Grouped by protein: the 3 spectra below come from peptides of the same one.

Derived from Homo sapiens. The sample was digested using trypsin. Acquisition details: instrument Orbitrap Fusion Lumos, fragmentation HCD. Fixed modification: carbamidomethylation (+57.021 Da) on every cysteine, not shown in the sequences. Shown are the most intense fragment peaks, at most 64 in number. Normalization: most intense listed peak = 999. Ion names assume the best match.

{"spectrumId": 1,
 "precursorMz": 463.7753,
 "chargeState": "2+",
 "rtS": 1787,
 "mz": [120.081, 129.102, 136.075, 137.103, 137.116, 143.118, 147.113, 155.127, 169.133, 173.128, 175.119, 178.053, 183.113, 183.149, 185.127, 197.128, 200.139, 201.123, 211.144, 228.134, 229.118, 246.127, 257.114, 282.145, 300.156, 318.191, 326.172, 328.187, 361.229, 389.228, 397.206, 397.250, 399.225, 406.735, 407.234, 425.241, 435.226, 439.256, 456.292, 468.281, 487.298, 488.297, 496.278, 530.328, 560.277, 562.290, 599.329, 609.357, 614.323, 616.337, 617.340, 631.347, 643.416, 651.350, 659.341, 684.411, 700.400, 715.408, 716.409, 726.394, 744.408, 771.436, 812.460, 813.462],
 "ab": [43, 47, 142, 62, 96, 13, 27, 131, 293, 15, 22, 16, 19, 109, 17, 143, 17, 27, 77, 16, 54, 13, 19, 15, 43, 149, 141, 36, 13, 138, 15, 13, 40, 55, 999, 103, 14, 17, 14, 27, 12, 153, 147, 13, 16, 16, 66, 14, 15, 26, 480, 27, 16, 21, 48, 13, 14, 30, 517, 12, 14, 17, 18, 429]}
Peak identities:
155.127	y1 +K[Label:13C(6)15N(2)]
318.191	y2 +Y
389.228	y3 +A
488.297	y4 +V
617.340	y5 +E
716.409	y6 +V
813.462	y7 +P
407.234	y7^2
211.144	b2 +LP
439.256	b4 +VE
609.357	b6 +VA
137.116	y1-18
599.329	y5-18
183.149	a2
169.133	internal PV-28
197.128	internal PV
201.123	internal VE-28
229.118	internal VE
282.145	internal EVA-18
300.156	internal EVA
326.172	internal PVE
328.187	internal VEV
399.225	internal VEVA
425.241	internal PVEV
496.278	internal PVEVA
659.341	internal PVEVAY
136.075	imm. Y
Putative peptide: LPVEVAYK[Label:13C(6)15N(2)]
Reliability: confident, 99%

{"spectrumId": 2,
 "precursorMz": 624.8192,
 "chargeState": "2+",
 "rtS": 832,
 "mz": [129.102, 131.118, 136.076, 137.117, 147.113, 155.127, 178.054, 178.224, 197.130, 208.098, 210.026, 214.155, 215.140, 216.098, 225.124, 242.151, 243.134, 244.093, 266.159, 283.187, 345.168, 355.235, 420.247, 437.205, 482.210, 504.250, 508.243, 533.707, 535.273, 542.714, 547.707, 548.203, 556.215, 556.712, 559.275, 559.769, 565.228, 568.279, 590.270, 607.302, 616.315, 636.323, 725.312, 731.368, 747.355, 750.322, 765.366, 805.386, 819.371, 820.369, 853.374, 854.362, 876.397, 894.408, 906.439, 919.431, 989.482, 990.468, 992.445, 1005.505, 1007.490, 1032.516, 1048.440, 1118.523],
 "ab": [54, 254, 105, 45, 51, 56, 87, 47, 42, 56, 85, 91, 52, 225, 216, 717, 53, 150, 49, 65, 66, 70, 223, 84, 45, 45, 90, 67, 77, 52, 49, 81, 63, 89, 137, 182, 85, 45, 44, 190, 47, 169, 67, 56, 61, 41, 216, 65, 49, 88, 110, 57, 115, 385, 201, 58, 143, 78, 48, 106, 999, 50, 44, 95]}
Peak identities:
155.127	y1 +K[Label:13C(6)15N(2)]
283.187	y2 +Q
420.247	y3 +H
535.273	y4 +D
636.323	y5 +T
765.366	y6 +E
894.408	y7 +E
1007.490	y8 +L
504.250	y8^2
568.279	y9^2 +Q
242.151	b2 +LQ
355.235	b3 +L
137.117	y1-18
266.159	y2-17
747.355	y6-18
876.397	y7-18
989.482	y8-18
990.468	y8-17
1118.523	y9-17
559.275	y9-18^2
559.769	y9-17^2
225.124	b2-17
214.155	a2
616.315	precursor-17^2
215.140	internal LE-28
243.134	internal LE
Putative peptide: LQLEETDHQK[Label:13C(6)15N(2)]
Reliability: confident, 99%

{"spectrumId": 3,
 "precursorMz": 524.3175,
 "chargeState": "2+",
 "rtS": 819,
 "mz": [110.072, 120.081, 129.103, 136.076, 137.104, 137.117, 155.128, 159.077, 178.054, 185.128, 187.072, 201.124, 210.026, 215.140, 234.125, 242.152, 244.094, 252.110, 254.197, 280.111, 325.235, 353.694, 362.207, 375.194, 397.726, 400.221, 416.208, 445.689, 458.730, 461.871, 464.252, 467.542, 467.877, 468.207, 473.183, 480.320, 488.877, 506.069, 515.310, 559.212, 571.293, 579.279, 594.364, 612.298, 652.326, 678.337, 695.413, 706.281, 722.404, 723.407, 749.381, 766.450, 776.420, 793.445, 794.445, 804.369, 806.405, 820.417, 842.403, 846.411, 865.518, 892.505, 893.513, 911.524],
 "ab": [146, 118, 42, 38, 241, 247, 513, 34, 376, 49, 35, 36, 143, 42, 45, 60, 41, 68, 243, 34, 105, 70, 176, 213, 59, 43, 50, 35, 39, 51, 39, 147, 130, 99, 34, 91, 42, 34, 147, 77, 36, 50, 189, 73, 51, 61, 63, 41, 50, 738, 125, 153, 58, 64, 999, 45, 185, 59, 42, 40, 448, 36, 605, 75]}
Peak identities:
155.128	y1 +K[Label:13C(6)15N(2)]
254.197	y2 +V
325.235	y3 +A
480.320	b4
594.364	b5 +N
723.407	b6 +E
362.207	b6^2
794.445	b7 +A
397.726	b7^2
893.513	b8 +V
137.117	y1-18
353.694	b6-17^2
695.413	a6
766.450	a7
865.518	a8
515.310	precursor-18^2
201.124	internal TV
215.140	internal LT
244.094	internal NE
Putative peptide: R[Label:13C(6)15N(4)]LTVNEAVK[Label:13C(6)15N(2)]
Reliability: confident, 99%

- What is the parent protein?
  Plectin (PLEC, Q15149).